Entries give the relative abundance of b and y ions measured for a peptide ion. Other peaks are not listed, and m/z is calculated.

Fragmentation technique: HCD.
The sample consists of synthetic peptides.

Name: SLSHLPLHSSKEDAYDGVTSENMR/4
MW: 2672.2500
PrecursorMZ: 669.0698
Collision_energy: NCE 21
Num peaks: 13
369.166 384 y6^2
549.245 154 y4
594.288 154 b16^3
613.295 230 b17^3
636.277 384 y5
646.318 538 b18^3
680.001 230 b19^3
737.325 999 y6
833.415 77 b15^2
890.929 154 b16^2
893.415 154 y8
919.439 384 b17^2
968.974 307 b18^2

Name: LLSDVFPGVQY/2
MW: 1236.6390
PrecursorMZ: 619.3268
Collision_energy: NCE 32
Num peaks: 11
182.081 569 y1
227.175 230 b2
310.140 300 y2
314.207 40 b3
429.234 220 b4
528.303 150 b5
563.282 999 y5
675.371 200 b6
710.351 250 y6
829.445 270 b8
928.514 120 b9

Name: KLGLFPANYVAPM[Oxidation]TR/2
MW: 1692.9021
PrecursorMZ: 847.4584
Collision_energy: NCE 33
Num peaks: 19
175.119 386 y1
242.186 88 b2
276.167 70 y2
299.208 193 b3
412.292 210 b4
520.255 228 y4
559.360 561 b5
568.282 140 y10^2
591.292 228 y5
641.816 105 y11^2
690.360 140 y6
783.411 105 y14^2
853.424 140 y7
967.467 123 y8
1038.504 88 y9
1135.556 999 y10
1174.662 35 b11
1282.625 140 y11
1452.730 70 y13

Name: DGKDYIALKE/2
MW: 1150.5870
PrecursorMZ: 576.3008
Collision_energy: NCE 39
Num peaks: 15
148.060 120 y1
173.056 30 b2
276.155 999 y2
301.151 220 b3
389.239 170 y3
416.178 529 b4
460.277 170 y4
518.787 40 y9^2
573.361 50 y5
579.241 340 b5
692.325 210 b6
736.424 50 y6
763.362 230 b7
851.451 80 y7
876.446 50 b8

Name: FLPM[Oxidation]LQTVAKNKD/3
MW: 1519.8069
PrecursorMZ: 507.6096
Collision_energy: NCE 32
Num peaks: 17
134.045 170 y1
261.160 260 b2
262.140 100 y2
288.161 40 y5^2
337.695 30 y6^2
376.183 120 y3
452.248 30 y8^2
504.278 100 y4
508.790 60 y9^2
573.323 50 b10^2
575.315 250 y5
582.308 110 y10^2
630.834 999 y11^2
674.383 70 y6
775.431 130 y7
903.489 70 y8
1016.573 190 y9

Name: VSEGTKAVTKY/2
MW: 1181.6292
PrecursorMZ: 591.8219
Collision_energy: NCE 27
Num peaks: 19
182.081 150 y1
187.108 270 b2
310.176 240 y2
411.224 160 y3
474.219 60 b5
498.772 310 y9^2
501.285 360 b10^2
510.292 270 y4
542.288 999 y10^2
581.329 110 y5
673.352 180 b7
709.424 90 y6
772.420 430 b8
810.472 60 y7
867.493 320 y8
873.468 539 b9
996.536 300 y9
1001.563 80 b10
1083.568 180 y10

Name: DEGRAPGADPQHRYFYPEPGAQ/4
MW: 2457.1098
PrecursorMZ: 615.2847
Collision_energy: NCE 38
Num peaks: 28
147.076 919 y1
218.114 140 y2
245.077 40 b2
275.135 20 y3
372.188 130 y4
435.191 20 b9^2
458.199 80 b4
463.220 30 b13^3
517.575 80 b14^3
529.237 70 b5
566.597 150 b15^3
611.617 120 y16^3
620.952 120 b16^3
653.303 20 b17^3
683.311 30 b7
694.327 80 b13^2
696.317 30 b18^3
754.348 150 b8
775.858 60 b14^2
849.393 230 b15^2
869.375 999 b9
908.415 50 y8
916.921 250 y16^2
930.924 340 b16^2
979.451 20 b17^2
1043.972 190 b18^2
1094.486 20 b11
1121.009 20 b20^2

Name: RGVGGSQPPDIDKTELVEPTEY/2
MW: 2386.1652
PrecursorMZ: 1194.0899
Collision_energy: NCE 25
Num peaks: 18
509.224 785 y4
638.267 285 y5
642.332 642 b7
769.384 71 b15^2
825.926 71 b16^2
875.460 214 b17^2
939.981 999 b18^2
951.464 285 b10
988.508 143 b19^2
1039.032 143 b20^2
1064.548 143 b11
1103.553 571 b21^2
1179.575 285 b12
1208.604 71 y10
1436.716 71 y12
1745.848 71 y15
1749.913 214 b17
1878.956 214 b18

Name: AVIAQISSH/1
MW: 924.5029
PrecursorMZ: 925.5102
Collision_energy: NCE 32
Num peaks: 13
156.077 709 y1
171.113 280 b2
243.109 440 y2
284.197 999 b3
330.141 879 y3
355.234 759 b4
443.225 639 y4
483.293 749 b5
571.283 170 y5
596.377 250 b6
642.321 400 y6
683.409 60 b7
755.405 180 y7

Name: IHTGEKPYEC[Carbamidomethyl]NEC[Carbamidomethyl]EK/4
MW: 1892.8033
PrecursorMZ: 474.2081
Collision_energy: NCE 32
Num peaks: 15
147.113 320 y1
251.150 999 b2
276.155 210 y2
352.198 180 b3
352.510 50 b9^3
382.208 50 b7^2
409.219 50 b4
436.186 659 y3
463.740 360 b8^2
528.261 310 b9^2
538.262 190 b5
565.229 260 y4
608.277 140 b10^2
679.272 150 y5
729.820 60 b12^2

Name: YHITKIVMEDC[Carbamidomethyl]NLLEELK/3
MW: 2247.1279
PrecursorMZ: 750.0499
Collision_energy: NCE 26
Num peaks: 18
147.113 200 y1
260.197 200 y2
301.130 999 b2
389.239 100 y3
414.214 200 b3
518.282 200 y4
558.299 100 b9^2
615.813 200 b10^2
631.366 200 y5
809.392 200 b13^2
858.493 100 y7
917.968 300 y15^2
930.455 100 b15^2
974.510 999 y16^2
994.976 200 b16^2
1018.524 200 y8
1133.551 200 y9
1262.593 100 y10

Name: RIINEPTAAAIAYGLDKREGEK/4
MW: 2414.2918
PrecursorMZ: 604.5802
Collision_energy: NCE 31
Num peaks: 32
147.113 25 y1
270.192 62 b2
313.685 62 b5^2
362.211 25 b6^2
373.711 100 y6^2
383.277 175 b3
412.735 112 b7^2
431.225 62 y7^2
448.253 75 b8^2
483.772 87 b9^2
483.928 37 y13^3
497.319 400 b4
516.278 137 y9^2
519.291 62 b10^2
597.320 412 y17^3
597.809 287 y10^2
626.362 999 b5
633.328 587 y11^2
689.870 487 y12^2
725.388 712 y13^2
746.416 112 y6
760.907 624 y14^2
796.426 562 y15^2
824.462 150 b7
846.949 237 y16^2
861.442 75 y7
895.500 287 b8
966.537 50 b9
1031.548 50 y9
1037.574 62 b10
1194.611 50 y10
1265.648 50 y11

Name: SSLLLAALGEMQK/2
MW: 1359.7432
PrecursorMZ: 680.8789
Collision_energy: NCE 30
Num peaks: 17
147.113 100 y1
175.071 50 b2
275.171 120 y2
288.155 450 b3
401.239 300 b4
406.212 170 y3
514.324 100 b5
535.254 100 y4
585.361 80 b6
592.276 569 y5
656.398 90 b7
705.360 320 y6
776.397 559 y7
847.434 999 y8
960.518 719 y9
1073.602 220 y10
1086.586 170 b11

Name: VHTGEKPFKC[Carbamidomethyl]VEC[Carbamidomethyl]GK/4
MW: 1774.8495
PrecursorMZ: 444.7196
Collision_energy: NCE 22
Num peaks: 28
147.113 15 y1
204.134 15 y2
237.135 323 b2
326.674 44 b6^2
338.182 44 b3
364.165 73 y3
375.512 441 y9^3
376.657 59 y6^2
395.204 15 b4
395.534 29 b10^3
418.211 29 y10^3
428.557 29 b11^3
480.232 88 y12^3
493.208 88 y4
512.782 29 b9^2
513.915 999 y13^3
514.239 911 y8^2
524.246 162 b5
543.922 44 b14^3
559.601 514 y14^3
562.765 720 y9^2
592.276 59 y5
592.798 15 b10^2
626.812 29 y10^2
652.341 59 b6
719.844 29 y12^2
752.307 44 y6
880.402 15 y7